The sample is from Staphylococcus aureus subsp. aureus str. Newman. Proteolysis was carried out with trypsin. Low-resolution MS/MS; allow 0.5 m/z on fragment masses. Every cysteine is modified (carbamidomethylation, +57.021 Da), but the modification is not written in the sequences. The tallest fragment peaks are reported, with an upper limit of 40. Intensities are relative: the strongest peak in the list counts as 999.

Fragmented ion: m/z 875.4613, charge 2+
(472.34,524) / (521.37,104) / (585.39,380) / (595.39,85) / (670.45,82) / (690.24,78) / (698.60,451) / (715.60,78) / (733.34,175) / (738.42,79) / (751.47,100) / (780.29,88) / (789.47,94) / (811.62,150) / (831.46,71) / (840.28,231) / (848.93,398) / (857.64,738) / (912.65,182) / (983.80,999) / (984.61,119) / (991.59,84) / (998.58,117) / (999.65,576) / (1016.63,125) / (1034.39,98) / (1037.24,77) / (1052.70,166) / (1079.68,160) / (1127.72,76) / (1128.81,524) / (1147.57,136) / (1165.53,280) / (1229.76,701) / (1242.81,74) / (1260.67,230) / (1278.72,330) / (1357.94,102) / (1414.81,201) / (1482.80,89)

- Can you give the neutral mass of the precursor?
  Mass (neutral) 1748.908 Da, computed as (m/z − 1.00728) × 2.

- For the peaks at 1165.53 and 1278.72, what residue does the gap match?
  They sit 113.19 apart, and that matches leucine or isoleucine (L/I) (residue mass 113.08).

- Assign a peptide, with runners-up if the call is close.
  DGYGQTESTLLIGFLK(+8) [99%]

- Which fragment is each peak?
  472.34 -> y4, 521.37 -> b5, 585.39 -> y5, 670.45 -> y12-H2O²⁺, 698.60 -> y6, 733.34 -> b7-H2O, 751.47 -> b7, 789.47 -> y14²⁺, 811.62 -> y7, 912.65 -> y8, 999.65 -> y9, 1128.81 -> y10, 1147.57 -> b11-H2O, 1165.53 -> b11, 1229.76 -> y11, 1260.67 -> b12-H2O, 1278.72 -> b12, 1357.94 -> y12, 1414.81 -> y13, 1482.80 -> b14

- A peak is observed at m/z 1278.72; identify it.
  That's b12 at m/z 1278.72, in other words the first 12 residues (DGYGQTESTLLI), charge 1+.

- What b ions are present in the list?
  b5, b7, b11, b12 and b14.

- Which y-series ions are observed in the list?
  y4, y5, y6, y7, y8, y9, y10, y11, y12, y13 and y14.

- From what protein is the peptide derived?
  Putative long chain fatty acid-CoA ligase VraA (NWMN_2506, A0A0H3KAL4), residues 324 to 339.